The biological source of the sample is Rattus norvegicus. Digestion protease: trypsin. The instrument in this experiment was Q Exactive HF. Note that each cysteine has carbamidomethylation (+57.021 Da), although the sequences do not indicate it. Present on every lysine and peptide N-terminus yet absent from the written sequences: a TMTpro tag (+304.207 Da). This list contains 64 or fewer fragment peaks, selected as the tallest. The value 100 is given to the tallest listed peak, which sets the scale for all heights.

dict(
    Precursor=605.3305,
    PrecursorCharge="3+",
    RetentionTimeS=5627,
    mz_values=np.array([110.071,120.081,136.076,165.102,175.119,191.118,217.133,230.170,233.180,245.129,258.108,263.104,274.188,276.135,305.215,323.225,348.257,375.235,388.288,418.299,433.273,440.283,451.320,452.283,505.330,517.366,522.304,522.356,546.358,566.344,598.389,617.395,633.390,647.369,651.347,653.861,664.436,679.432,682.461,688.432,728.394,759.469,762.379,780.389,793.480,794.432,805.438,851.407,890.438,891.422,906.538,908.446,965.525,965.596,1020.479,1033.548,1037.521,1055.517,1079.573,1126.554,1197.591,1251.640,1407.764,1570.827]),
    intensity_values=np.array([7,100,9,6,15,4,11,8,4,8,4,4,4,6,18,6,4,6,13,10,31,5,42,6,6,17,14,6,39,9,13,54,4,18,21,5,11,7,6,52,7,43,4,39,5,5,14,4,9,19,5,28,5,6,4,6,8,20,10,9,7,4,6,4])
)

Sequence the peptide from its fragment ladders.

The 3+ precursor ion, m/z 605.3305, has neutral mass 1812.970 Da.

y ions: C-terminus first, starting mass water plus a proton (19.018):
y1 175.119: +156.101 = R
y2 274.188: +99.069 = V
y3 375.235: +101.047 = T
y4 522.304: +147.069 = F
y5 651.347: +129.043 = E
y6 780.389: +129.042 = E
y7 908.446: +128.057 = Q
y8 1055.517: +147.071 = F
y9 1126.554: +71.037 = A
y10 1197.591: +71.037 = A
The whole peptide (MH+) lies 616.39 above the last y ion, matching a gap of unknown composition

b ladder from the N-terminus, baseline proton = 1.007:
b1 433.273: +432.266 = Q with the terminal +304.21
b2 546.358: +113.085 = L/I
b3 617.395: +71.037 = A
b4 688.432: +71.037 = A
b5 759.469: +71.037 = A
b6 906.538: +147.069 = F

QLAAAFQEEFTVR is the matched peptide, and its calculated mass is 1812.969 Da. These steps cannot tell L from I.

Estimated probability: 99%
Annotated peaks: 175.119 is y1, 274.188 is y2, 375.235 is y3, 522.304 is y4, 651.347 is y5, 780.389 is y6, 908.446 is y7, 1055.517 is y8, 1126.554 is y9, 1197.591 is y10, 433.273 is b1, 546.358 is b2, 617.395 is b3, 688.432 is b4, 759.469 is b5, 906.538 is b6, 762.379 is y6-H2O, 890.438 is y7-H2O, 891.422 is y7-NH3, 258.108 is int(QE), 276.135 is int(FQ), 120.081 is imm(F), 305.215 is intact tag